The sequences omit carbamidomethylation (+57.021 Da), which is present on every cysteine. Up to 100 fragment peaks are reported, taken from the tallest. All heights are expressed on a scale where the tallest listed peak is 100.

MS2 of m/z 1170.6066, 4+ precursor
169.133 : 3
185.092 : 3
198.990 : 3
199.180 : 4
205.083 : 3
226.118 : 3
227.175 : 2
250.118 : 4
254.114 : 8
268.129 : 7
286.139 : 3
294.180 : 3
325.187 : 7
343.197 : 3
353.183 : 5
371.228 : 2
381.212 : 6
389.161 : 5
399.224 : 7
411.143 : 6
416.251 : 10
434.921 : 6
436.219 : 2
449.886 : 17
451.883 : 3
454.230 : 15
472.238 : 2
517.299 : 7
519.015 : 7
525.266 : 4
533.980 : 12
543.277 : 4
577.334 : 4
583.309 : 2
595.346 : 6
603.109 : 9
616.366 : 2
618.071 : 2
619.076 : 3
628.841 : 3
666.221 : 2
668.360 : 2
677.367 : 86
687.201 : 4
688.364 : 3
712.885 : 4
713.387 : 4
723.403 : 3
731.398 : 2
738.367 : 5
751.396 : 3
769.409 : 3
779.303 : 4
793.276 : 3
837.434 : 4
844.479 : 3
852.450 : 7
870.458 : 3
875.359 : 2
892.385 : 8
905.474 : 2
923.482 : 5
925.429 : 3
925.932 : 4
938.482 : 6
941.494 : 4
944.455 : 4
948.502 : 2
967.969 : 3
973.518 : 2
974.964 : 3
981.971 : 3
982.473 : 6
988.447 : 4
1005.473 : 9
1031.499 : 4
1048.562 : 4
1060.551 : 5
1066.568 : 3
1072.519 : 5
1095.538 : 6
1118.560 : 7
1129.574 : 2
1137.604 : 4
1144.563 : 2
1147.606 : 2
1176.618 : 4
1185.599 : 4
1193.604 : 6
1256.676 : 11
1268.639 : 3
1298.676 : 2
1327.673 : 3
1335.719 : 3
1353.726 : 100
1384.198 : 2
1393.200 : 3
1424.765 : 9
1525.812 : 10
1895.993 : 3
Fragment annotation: 1353.726: y13; 677.367: y13^2+; 1256.676: y12; 1525.812: y15; 416.251: y4; 1424.765: y14; 1005.473: b8; 892.385: b7; 399.224: y4-17; 325.187: VQP internal; 268.129: PST-18 internal; 1118.560: b9; 517.299: y5; 1095.538: b18^2+; 381.212: PVPS internal; 595.346: PVPSTL internal; 982.473: b16^2+ 13C; 1193.604: b20^2+; 1060.551: y10; 925.932: b15^2+ 13C; 199.180: a2; 543.277: PSSVTA internal; 988.447: b8-17; 1031.499: b17^2+; 713.387: y7-18; 712.885: y14^2+; 925.429: b15^2+; 294.180: PVP internal; 628.841: y12^2+; 981.971: b16^2+; 1895.993: y19; 844.479: y8; 1335.719: y13-18; 286.139: PST internal; 226.118: QP internal; 185.092: PS internal; 227.175: b2; 1384.198: b24-17^2+; 616.366: y6; 583.309: PSTLPS internal; 472.238: PSSVT internal; 731.398: y7; 668.360: y13-18^2+; 1147.606: y23^2+; 948.502: y19^2+; 875.359: b7-17; 973.518: y9
ID: LIDECNFLITEEEKDLVQPVPSTLPSSVTAPPVSELDVTPTAK
Confidence: near certain
Also possible: none in contention
PTMs: only the fixed ones; Precursor mass error: +3.1 ppm; Cleavages seen: 21 of 42; From protein: Protein SGT1 homolog A (SGT1A, Q9SUR9); Location: 109-151; Species: Arabidopsis thaliana; Neutral mass: 4678.397 Da

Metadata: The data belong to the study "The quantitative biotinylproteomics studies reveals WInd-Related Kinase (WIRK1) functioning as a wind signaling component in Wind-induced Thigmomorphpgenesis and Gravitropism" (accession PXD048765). The biological source of the sample is Arabidopsis thaliana. Sample conditions: material: aerial parts; treatment: wind 4 m/s for 5 min; genotype: MKK1-TurboID transgenic. The mass spectrometer used for acquisition was Orbitrap Fusion Lumos.